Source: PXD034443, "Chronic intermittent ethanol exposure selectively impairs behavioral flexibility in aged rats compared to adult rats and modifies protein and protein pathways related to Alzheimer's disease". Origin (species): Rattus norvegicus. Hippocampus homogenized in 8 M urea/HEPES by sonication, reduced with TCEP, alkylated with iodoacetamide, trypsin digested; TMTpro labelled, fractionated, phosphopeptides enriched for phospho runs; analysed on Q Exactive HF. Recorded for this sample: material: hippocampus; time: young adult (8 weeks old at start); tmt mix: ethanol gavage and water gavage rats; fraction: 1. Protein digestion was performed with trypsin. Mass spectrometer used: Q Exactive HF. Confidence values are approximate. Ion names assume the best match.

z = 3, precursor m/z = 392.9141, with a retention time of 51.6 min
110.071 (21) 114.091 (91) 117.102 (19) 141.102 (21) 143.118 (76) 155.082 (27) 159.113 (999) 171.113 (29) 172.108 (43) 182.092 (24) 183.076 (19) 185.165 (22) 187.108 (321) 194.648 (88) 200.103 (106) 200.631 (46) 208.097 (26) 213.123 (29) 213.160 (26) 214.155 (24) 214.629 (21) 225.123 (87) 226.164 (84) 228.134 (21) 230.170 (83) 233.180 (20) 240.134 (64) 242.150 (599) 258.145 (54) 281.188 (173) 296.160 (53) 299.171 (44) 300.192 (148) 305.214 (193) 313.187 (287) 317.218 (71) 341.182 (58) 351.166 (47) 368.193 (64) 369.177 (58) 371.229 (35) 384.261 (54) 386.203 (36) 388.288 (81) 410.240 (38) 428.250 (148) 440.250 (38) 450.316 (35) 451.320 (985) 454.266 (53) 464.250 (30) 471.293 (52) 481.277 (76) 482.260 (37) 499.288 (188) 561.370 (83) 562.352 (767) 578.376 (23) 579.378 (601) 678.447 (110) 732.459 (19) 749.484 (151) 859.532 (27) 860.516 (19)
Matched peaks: 159.113 -> a2 | 451.320 -> y1 | 562.352 -> y2-17 | 579.378 -> y2 | 242.150 -> int LQ | 187.108 -> b2 | 313.187 -> int LQA | 305.214 -> intact tag | 499.288 -> b5 | 749.484 -> y4 | 300.192 -> b3 | 428.250 -> b4 | 678.447 -> y3 | 200.103 -> int QA | 226.164 -> y1(2+) | 561.370 -> y2-18 | 143.118 -> int AV-28 | 481.277 -> b5-18 | 471.293 -> a5 | 299.171 -> int QAV | 172.108 -> int QA-28 | 410.240 -> b4-18 | 482.260 -> b5-17 | 171.113 -> int AV | 213.160 -> int VL | 214.155 -> int LQ-28 | 185.165 -> int VL-28 | 228.134 -> int VQ | 732.459 -> y4-17 | 860.516 -> y5-17
Peptide call: SVLQAVQK[TMTpro] - 50%; else SVIQAVQK[TMTpro] - 50%
Neutral mass: 1175.720 Da